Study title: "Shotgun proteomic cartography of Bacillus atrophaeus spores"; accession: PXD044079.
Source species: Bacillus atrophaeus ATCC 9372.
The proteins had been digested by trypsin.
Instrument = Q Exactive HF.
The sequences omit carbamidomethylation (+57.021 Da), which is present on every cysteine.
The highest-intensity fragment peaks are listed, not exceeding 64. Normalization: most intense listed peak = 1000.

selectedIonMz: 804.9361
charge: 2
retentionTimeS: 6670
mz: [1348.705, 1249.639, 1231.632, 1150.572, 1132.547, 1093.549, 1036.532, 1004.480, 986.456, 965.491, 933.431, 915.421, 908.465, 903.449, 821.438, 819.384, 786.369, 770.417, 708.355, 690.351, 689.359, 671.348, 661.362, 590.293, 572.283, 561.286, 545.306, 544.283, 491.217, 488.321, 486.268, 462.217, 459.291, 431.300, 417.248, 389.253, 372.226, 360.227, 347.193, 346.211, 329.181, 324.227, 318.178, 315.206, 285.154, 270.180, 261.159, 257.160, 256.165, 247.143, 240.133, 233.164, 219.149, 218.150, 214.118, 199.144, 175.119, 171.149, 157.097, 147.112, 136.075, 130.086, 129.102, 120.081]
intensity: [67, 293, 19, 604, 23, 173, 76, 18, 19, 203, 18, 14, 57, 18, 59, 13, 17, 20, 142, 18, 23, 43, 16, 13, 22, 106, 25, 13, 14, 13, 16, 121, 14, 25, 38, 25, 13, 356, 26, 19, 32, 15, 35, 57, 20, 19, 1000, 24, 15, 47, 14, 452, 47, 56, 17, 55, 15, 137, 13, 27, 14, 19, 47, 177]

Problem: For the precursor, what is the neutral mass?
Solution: Computed: 1607.858 Da. Method: (m/z − 1.00728) × 2.

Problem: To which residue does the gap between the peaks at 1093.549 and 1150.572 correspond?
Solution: The separation is 57.023, consistent with glycine (G) at residue mass 57.021.

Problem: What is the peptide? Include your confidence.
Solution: LFVVGGAGSLFVDEAK - firm, 99%

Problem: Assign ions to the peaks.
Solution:
147.112  y1
218.150  y2
347.193  y3
462.217  y4
561.286  y5
708.355  y6
821.438  y7
908.465  y8
965.491  y9
1036.532  y10
1093.549  y11
1150.572  y12
1249.639  y13
1348.705  y14
261.159  b2
360.227  b3
459.291  b4
129.102  y1-H2O
130.086  y1-NH3
329.181  y3-H2O
1231.632  y13-H2O
770.417  b9-H2O
233.164  a2
431.300  a4
157.097  int VG
171.149  int VV-CO
199.144  int VV
214.118  int VGG
219.149  int FV-CO
247.143  int FV
256.165  int VVG
285.154  int VGGA
346.211  int FVV
120.081  imm. F

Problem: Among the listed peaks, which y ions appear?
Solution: y1, y2, y3, y4, y5, y6, y7, y8, y9, y10, y11, y12, y13 and y14.